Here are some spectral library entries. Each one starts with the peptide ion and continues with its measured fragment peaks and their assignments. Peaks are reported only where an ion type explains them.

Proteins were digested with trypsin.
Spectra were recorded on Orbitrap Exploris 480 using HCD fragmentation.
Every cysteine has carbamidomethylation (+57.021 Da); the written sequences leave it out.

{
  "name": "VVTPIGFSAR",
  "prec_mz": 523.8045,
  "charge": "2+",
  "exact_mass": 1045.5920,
  "data": {"120.081": [28, "imm F"],"171.113": [7, "int IG"],"171.149": [53, "a(2)"],"175.119": [12, "y(1)"],"183.149": [17, "int PI-CO"],"199.109": [9, "int TP"],"199.144": [60, "b(2)"],"201.123": [18, "int VT"],"211.144": [7, "int PI"],"300.193": [12, "b(3)"],"374.211": [54, "y(7) 2+"],"415.728": [10, "y(8)-H2O 2+"],"424.736": [24, "y(8) 2+"],"465.262": [7, "y(9)-H2O 2+"],"480.253": [6, "y(4)"],"514.799": [7, "p-H2O 2+"],"537.278": [51, "y(5)"],"650.362": [24, "y(6)"],"714.412": [6, "b(7)"],"747.415": [100, "y(7)"],"848.461": [57, "y(8)"]}
}
Chance of being right: 99%